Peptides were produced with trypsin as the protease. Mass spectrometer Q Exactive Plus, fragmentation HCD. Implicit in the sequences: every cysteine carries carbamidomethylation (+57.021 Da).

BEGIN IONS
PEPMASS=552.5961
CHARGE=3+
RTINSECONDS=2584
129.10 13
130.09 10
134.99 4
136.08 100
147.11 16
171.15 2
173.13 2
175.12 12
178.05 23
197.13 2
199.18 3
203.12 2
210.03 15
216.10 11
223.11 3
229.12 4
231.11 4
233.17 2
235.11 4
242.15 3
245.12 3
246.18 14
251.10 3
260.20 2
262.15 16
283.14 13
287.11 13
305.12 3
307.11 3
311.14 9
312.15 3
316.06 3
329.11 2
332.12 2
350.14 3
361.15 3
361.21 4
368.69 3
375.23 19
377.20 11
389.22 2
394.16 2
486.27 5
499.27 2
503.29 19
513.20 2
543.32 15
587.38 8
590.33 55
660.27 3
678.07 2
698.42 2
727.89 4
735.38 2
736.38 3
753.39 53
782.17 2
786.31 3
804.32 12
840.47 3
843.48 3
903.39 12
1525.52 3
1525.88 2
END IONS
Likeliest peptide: YFSDFSGVYSQISR (0.99)
Modifications: none
Molecular formula: C76H106N18O24
Bonds covered: 10 of 13
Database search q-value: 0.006
Specificity: one end was not made by the enzyme
Order not shown by the fragments: Y1-F2, S3-D4, S6-G7
Ion assignments:
- immonium Y, 136.08
- y1, 175.12
- internal SQ, 216.10
- internal YS-CO, 223.11
- internal FS, 235.11
- internal QI, 242.15
- y2-NH3, 245.12
- internal YS, 251.10
- y2, 262.15
- a2, 283.14
- b2, 311.14
- internal FSD-H2O, 332.12
- internal FSD, 350.14
- y6-NH3++, 368.69
- y3, 375.23
- y6++, 377.20
- y4-NH3, 486.27
- y4, 503.29
- b4, 513.20
- y5, 590.33
- b5, 660.27
- y6-H2O, 735.38
- y6, 753.39
- b7-H2O, 786.31
- b7, 804.32
- b8, 903.39